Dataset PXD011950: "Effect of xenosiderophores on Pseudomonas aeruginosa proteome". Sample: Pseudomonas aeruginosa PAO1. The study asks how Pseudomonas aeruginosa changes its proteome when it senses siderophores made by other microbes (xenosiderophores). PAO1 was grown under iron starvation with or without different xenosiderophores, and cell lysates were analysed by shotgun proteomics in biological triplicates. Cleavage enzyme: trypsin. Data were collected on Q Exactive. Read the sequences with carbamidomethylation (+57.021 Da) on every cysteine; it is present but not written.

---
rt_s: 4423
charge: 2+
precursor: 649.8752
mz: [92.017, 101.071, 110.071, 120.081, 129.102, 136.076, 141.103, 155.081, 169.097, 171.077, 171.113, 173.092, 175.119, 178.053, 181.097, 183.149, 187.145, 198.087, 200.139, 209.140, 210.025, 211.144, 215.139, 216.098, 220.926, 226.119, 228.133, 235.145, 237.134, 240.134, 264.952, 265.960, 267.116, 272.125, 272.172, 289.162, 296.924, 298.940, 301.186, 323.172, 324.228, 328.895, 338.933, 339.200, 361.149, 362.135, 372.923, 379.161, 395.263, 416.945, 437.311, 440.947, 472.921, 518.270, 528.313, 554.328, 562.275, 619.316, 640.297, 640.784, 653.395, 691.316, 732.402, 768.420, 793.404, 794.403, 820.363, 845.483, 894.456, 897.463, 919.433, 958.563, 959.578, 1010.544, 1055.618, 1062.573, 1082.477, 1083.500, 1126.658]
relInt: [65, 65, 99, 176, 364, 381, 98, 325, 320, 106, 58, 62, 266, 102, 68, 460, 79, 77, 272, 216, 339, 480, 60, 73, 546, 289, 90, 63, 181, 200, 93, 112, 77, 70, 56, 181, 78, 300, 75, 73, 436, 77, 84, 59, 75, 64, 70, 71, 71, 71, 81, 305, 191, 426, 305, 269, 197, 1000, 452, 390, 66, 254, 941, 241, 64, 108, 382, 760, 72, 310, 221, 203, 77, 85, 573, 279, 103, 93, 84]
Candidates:
  ATAPILITGASQR [0.99]
Elemental formula: C56H99N17O18
Calculated monoisotopic mass: 1297.7354 Da
Explained intensity: 37%
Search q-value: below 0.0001
Source protein: Dihydromonapterin reductase (folM, Q9HYG9)
Neutral mass: 1297.736 Da
Order not fixed by the main ion series: A1-T2, G9-Q12
Assigned peaks:
m/z 175.119: y1 +R
m/z 518.270: y5
m/z 619.316: y6 +T
m/z 732.402: y7 +I
m/z 845.483: y8 +L
m/z 958.563: y9 +I
m/z 1055.618: y10 +P
m/z 528.313: y10^2+
m/z 1126.658: y11 +A
m/z 173.092: b2 +AT
m/z 155.081: b2-H2O
m/z 226.119: b3-H2O
m/z 323.172: b4-H2O
m/z 198.087: int(GAS-H2O)
m/z 216.098: int(GAS)
m/z 324.228: int(PIL)
m/z 395.263: int(APIL)
m/z 437.311: int(PILI)
m/z 101.071: imm(Q)